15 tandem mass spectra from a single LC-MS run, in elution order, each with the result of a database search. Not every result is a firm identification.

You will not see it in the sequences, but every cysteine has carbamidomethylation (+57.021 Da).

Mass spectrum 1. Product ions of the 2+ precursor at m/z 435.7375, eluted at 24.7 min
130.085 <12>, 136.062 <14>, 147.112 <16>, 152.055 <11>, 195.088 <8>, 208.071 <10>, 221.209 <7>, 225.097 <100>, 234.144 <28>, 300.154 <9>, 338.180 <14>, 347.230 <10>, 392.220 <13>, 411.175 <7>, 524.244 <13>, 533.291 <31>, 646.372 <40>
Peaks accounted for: none
Putative peptide: not identified

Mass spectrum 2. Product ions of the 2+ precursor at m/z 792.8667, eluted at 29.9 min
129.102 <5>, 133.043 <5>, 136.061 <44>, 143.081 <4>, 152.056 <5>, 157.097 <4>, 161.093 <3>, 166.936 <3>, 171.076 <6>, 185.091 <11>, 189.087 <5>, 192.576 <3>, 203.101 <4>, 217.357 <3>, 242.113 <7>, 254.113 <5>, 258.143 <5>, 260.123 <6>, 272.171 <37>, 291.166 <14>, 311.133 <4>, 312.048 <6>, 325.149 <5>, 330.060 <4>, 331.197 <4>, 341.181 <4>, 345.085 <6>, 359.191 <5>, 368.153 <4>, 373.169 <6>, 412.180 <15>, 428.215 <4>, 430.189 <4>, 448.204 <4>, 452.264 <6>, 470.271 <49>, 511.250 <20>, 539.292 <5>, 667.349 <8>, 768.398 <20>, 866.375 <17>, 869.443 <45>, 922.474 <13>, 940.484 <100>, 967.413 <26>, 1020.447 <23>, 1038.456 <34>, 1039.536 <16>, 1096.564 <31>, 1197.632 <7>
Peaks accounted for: {"272.17": "y2", "470.27": "y4", "866.38": "y7", "967.41": "y8", "1038.46": "y9", "189.09": "b2", "448.20": "b5", "452.26": "y4-H2O", "539.29": "y5-H3PO4", "667.35": "y6-H3PO4", "768.40": "y7-H3PO4", "869.44": "y8-H3PO4", "940.48": "y9-H3PO4", "1020.45": "y9-H2O", "1096.56": "y11-H3PO4", "171.08": "b2-H2O", "373.17": "b4-H2O", "430.19": "b5-H2O", "161.09": "a2", "129.10": "internal-GV-CO", "157.10": "internal-GV", "185.09": "internal-TT-H2O", "203.10": "internal-TT", "242.11": "internal-TTG-H2O", "258.14": "internal-TGV", "260.12": "internal-TTG", "359.19": "internal-TTGV"}
Putative peptide: TSTTGVATTQS[+79.9663]PTPR (0.95)
Molecular formula: C61H106N19O28P
Backbone bonds with an ion: 7 of 14
Protein: LIM domain only protein 7 (LMO7, Q8WWI1)

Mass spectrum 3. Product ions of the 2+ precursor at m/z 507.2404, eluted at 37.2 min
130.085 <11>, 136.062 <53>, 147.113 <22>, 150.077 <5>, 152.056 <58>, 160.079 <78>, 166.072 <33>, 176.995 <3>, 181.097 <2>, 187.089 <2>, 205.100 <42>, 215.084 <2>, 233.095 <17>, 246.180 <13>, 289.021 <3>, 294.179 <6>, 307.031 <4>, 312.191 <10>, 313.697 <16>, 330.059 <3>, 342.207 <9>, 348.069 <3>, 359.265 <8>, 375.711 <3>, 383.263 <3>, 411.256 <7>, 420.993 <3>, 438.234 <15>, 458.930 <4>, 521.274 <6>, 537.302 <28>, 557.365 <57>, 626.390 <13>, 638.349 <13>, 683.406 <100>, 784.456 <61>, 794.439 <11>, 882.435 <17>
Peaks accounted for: {"147.11": "y1", "246.18": "y2", "359.27": "y3", "557.37": "y5", "882.44": "y8", "233.10": "b2", "130.09": "y1-NH3", "626.39": "y6-H3PO4", "313.70": "y6-H3PO4++", "683.41": "y7-H3PO4", "342.21": "y7-H3PO4++", "784.46": "y8-H3PO4", "215.08": "b2-H2O", "205.10": "a2", "294.18": "internal-PTL-H2O", "312.19": "internal-PTL"}
Putative peptide: MTGS[+79.9663]PTLVK (0.99)
Molecular formula: C40H73N10O16PS
Backbone bonds with an ion: 6 of 8
Protein: Forkhead box protein P4 (FOXP4, Q8IVH2)

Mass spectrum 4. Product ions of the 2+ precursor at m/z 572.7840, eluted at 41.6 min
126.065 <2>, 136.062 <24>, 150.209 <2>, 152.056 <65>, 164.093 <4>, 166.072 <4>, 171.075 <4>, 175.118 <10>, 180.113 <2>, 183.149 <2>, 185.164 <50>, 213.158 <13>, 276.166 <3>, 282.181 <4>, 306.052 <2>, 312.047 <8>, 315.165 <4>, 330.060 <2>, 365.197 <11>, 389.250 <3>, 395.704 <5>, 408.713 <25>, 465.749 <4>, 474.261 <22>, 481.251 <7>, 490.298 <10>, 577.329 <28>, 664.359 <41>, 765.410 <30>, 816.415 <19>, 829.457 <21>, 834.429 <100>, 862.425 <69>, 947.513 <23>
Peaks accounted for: {"175.12": "y1", "276.17": "y2", "389.25": "y3", "490.30": "y4", "577.33": "y5", "664.36": "y6", "765.41": "y7", "213.16": "b2", "834.43": "y8-H3PO4", "947.51": "y9-H3PO4", "474.26": "y9-H3PO4++", "282.18": "b3-H3PO4", "185.16": "a2"}
Putative peptide: VLS[+79.9663]TSSTLTR (0.99)
Molecular formula: C44H82N13O20P
Backbone bonds with an ion: 8 of 9
Protein: Integrin beta-4 (ITGB4, P16144)

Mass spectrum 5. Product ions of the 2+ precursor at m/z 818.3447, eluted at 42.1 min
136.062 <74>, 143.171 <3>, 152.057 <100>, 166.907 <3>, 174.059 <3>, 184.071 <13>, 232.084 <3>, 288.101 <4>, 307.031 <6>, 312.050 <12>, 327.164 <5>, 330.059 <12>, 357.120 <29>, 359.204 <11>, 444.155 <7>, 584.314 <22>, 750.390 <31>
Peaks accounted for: {"359.20": "y3", "584.31": "y5", "174.06": "b1", "288.10": "b2", "750.39": "y7-H3PO4", "357.12": "b3-H2O", "444.16": "b4-H2O", "327.16": "internal-PAGT"}
Putative peptide: [+42.0106]-MNSSPAGTPS[+79.9663]PQPSR (0.80)

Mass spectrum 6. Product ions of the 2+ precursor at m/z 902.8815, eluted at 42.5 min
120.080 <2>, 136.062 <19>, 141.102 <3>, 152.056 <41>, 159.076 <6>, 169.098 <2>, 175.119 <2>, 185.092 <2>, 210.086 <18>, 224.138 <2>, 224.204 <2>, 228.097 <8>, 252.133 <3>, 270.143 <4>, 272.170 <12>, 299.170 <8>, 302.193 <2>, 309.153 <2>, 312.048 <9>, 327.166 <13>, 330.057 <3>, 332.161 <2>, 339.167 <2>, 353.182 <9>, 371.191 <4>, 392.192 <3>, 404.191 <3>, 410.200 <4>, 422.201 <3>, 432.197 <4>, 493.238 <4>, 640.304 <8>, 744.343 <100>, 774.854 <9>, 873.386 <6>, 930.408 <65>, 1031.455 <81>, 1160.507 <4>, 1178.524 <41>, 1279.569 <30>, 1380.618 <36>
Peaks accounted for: {"175.12": "y1", "272.17": "y2", "432.20": "y3", "744.34": "y6", "873.39": "y7", "930.41": "y8", "1031.46": "y9", "1178.52": "y10", "1279.57": "y11", "1380.62": "y12", "159.08": "b2", "1160.51": "y10-H2O", "774.85": "y14-H3PO4++", "228.10": "b3-H3PO4", "327.17": "b4-H3PO4", "120.08": "imm(F)"}
Putative peptide: ASS[+79.9663]VTTFTGEPNTCPR (0.98)
Molecular formula: C71H114N21O30PS
Backbone bonds with an ion: 11 of 15
Protein: Cysteine-rich protein 2 (CRIP2, P52943)

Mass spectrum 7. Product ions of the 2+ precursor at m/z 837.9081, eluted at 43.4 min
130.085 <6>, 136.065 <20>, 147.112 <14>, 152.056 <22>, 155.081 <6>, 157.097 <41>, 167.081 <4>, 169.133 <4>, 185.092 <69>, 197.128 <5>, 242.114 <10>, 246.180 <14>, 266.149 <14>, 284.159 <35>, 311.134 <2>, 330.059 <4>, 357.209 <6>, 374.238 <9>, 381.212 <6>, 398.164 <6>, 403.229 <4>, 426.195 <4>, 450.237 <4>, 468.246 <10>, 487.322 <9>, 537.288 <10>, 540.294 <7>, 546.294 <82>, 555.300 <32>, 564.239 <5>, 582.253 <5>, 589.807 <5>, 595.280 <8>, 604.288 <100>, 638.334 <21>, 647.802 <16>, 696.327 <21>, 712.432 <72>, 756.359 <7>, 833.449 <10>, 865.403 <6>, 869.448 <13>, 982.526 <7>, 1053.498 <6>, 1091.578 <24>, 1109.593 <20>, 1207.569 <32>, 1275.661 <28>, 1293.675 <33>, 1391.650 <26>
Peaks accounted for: {"147.11": "y1", "246.18": "y2", "374.24": "y3", "487.32": "y4", "712.43": "y6", "1053.50": "y9", "1207.57": "y11", "604.29": "y11++", "647.80": "y12++", "1391.65": "y13", "696.33": "y13++", "185.09": "b2", "284.16": "b3", "381.21": "b4", "468.25": "b5", "130.09": "y1-NH3", "357.21": "y3-NH3", "1109.59": "y11-H3PO4", "555.30": "y11-H3PO4++", "595.28": "y11-H2O++", "1293.68": "y13-H3PO4", "167.08": "b2-H2O", "266.15": "b3-H2O", "450.24": "b5-H2O", "865.40": "b10-H3PO4", "157.10": "a2", "155.08": "internal-PG", "169.13": "internal-PV-CO", "197.13": "internal-PV", "242.11": "internal-SPG", "426.20": "internal-PSPGS"}
Putative peptide: SPVPSPGSSS[+79.9663]PQLQVK (0.55); or SPVPSPGS[+79.9663]SSPQLQVK (0.25); or SPVPSPGSS[+79.9663]SPQLQVK (0.20)
Protein: MICAL-like protein 1 (MICALL1, Q8N3F8)
Probably mixed in: TSRPENAIIYNNNEDFQVGQAK (3+, m/z 836.74): y4 403.23, b7 756.36, b8 869.45, b9 982.53

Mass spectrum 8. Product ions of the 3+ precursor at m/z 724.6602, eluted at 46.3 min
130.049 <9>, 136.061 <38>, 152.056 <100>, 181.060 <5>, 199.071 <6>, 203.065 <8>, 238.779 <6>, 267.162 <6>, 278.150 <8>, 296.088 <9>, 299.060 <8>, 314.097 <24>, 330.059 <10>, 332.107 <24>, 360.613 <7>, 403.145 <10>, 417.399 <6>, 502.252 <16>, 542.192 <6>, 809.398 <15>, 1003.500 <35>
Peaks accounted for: {"809.40": "y7", "1003.50": "y9", "502.25": "y9++", "130.05": "b1", "332.11": "b3", "403.15": "b4", "199.07": "b2-H2O", "314.10": "b3-H2O"}
Putative peptide: [+42.0106]-SSDASQGVITT[+79.9663]PPPPSM[+15.9949]PHK (0.60); or [+42.0106]-SSDASQGVIT[+79.9663]TPPPPSM[+15.9949]PHK (0.20); or [+42.0106]-SSDAS[+79.9663]QGVITTPPPPSM[+15.9949]PHK (0.10)
Protein: Gamma-adducin (ADD3, Q9UEY8)

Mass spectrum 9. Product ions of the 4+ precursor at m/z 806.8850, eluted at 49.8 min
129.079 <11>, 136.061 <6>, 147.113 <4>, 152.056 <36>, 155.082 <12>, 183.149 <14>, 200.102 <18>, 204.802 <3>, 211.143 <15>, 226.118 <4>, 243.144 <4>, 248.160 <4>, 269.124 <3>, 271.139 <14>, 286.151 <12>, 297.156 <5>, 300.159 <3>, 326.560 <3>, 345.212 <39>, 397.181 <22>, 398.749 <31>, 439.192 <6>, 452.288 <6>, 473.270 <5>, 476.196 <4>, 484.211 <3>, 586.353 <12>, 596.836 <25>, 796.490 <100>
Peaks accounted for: {"147.11": "y1", "248.16": "y2", "345.21": "y3", "473.27": "y4", "586.35": "y5", "796.49": "y7", "398.75": "y7++", "596.84": "y12++", "200.10": "b3", "271.14": "b4", "439.19": "b6-H2O", "243.14": "a4", "155.08": "internal-PG", "183.15": "internal-PL-CO", "211.14": "internal-PL", "226.12": "internal-QP", "269.12": "internal-PGGG", "397.18": "internal-PGGGQ", "452.29": "internal-QPLL"}
Putative peptide: GAAAADLLSSS[+79.9663]PESQHGGTQSPGGGQPLLQPTK (0.30); or GAAAADLLSSSPESQHGGTQS[+79.9663]PGGGQPLLQPTK (0.30); or GAAAADLLSS[+79.9663]SPESQHGGTQSPGGGQPLLQPTK (0.10); or GAAAADLLSSSPES[+79.9663]QHGGTQSPGGGQPLLQPTK (0.05)

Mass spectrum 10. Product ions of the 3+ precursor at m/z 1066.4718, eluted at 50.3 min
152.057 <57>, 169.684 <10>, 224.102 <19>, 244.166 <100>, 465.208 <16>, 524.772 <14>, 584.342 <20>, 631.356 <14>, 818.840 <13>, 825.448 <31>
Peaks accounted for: {"244.17": "y2", "584.34": "y6", "825.45": "y9", "524.77": "y12-H3PO4++"}
Putative peptide: TNLTSQSSTTNLPGSPGS[+79.9663]PGSPGS[+79.9663]PGSPGSVPK (0.10); or TNLTSQSSTTNLPGS[+79.9663]PGSPGSPGS[+79.9663]PGSPGSVPK (0.10); or TNLTSQSSTTNLPGSPGSPGS[+79.9663]PGS[+79.9663]PGSPGSVPK (0.10)

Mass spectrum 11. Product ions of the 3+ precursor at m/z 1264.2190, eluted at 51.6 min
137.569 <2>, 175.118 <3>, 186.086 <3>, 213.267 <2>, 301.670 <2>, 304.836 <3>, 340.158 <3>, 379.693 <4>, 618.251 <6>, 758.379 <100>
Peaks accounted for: {"175.12": "y1", "758.38": "y6", "379.69": "y6++", "186.09": "b2", "340.16": "b4", "618.25": "internal-PGNAYD"}
Putative peptide: GQPGNAYDGAGQPSAAYLSM[+15.9949]SQGAVANANST[+79.9663]PPPYER (0.15); or GQPGNAYDGAGQPSAAYLSM[+15.9949]SQGAVANANS[+79.9663]TPPPYER (0.10); or GQPGNAY[+79.9663]DGAGQPSAAYLSM[+15.9949]SQGAVANANSTPPPYER (0.10); or GQPGNAYDGAGQPSAAY[+79.9663]LSM[+15.9949]SQGAVANANSTPPPYER (0.05)

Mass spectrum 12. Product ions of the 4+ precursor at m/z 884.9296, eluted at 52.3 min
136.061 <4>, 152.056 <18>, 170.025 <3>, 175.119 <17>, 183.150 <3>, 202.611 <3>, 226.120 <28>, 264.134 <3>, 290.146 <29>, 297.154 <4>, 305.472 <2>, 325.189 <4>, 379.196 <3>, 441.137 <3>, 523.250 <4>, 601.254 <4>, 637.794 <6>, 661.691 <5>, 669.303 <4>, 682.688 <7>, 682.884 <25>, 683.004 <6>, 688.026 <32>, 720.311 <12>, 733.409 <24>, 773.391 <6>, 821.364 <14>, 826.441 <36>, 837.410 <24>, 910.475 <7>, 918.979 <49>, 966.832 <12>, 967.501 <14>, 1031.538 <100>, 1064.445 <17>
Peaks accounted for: {"175.12": "y1", "290.15": "y2", "379.20": "y6++", "682.88": "y12++", "733.41": "y13++", "826.44": "y15++", "918.98": "y17++", "1031.54": "y19++", "688.03": "y19+++", "966.83": "y28+++", "441.14": "b4", "910.48": "y17-NH3++", "226.12": "internal-PQ", "297.15": "internal-PQA", "325.19": "internal-PQV"}
Putative peptide: TAST[+79.9663]PTPPQTGGGLEPQANGETPQVAVIVRPDDR (0.45); or TAS[+79.9663]TPTPPQTGGGLEPQANGETPQVAVIVRPDDR (0.25); or T[+79.9663]ASTPTPPQTGGGLEPQANGETPQVAVIVRPDDR (0.10)
Protein: Eukaryotic translation initiation factor 4 gamma 1 (EIF4G1, Q04637)

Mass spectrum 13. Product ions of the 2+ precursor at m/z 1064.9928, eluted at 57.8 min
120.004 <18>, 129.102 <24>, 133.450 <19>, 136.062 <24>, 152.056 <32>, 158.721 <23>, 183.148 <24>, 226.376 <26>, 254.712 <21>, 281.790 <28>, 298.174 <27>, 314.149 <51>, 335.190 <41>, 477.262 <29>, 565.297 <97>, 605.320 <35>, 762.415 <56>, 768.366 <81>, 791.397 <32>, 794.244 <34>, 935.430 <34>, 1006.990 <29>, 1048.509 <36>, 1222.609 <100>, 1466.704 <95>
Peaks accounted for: {"335.19": "y3", "477.26": "y5", "605.32": "y6", "935.43": "y9", "1048.51": "y10", "1466.70": "y14", "298.17": "b3", "129.10": "y1-H2O", "768.37": "y15-H3PO4++", "565.30": "b6-H3PO4", "183.15": "a2"}
Putative peptide: LPSPTS[+79.9663]PFSSLSQDQAATSK (0.85)
Molecular formula: C88H142N23O36P
Backbone bonds with an ion: 7 of 19
Protein: LIM domain only protein 7 (LMO7, Q8WWI1)

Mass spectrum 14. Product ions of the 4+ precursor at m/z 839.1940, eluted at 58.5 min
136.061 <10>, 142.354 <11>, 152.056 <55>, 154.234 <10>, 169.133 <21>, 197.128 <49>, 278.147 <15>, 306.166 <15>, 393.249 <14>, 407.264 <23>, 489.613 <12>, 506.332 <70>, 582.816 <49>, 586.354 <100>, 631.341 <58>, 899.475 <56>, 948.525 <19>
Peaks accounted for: {"586.35": "y5", "899.48": "y8", "582.82": "y11++", "631.34": "y12++", "197.13": "b2", "393.25": "b4", "506.33": "b5", "169.13": "a2", "407.26": "internal-PPVL"}
Putative peptide: VPPVLPAPLTPHGTS[+79.9663]PVGPPTPPPAPTDPQLTK (0.30); or VPPVLPAPLT[+79.9663]PHGTSPVGPPTPPPAPTDPQLTK (0.15); or VPPVLPAPLTPHGTSPVGPPT[+79.9663]PPPAPTDPQLTK (0.10)

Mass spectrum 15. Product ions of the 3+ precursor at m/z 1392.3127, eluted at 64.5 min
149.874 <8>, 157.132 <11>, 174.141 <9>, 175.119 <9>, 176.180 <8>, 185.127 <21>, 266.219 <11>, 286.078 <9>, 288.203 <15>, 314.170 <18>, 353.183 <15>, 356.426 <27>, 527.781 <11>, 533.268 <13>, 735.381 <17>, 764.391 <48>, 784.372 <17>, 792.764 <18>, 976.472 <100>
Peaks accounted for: none
Putative peptide: unassigned

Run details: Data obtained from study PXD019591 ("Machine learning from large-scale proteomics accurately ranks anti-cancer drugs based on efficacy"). Biological source: Homo sapiens. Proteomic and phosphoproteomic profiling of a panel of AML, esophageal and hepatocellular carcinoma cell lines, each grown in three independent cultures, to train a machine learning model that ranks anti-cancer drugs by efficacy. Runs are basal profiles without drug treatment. Recorded for this sample: material: cancer cell line. Cleavage enzyme: trypsin. The data come from Q Exactive Plus.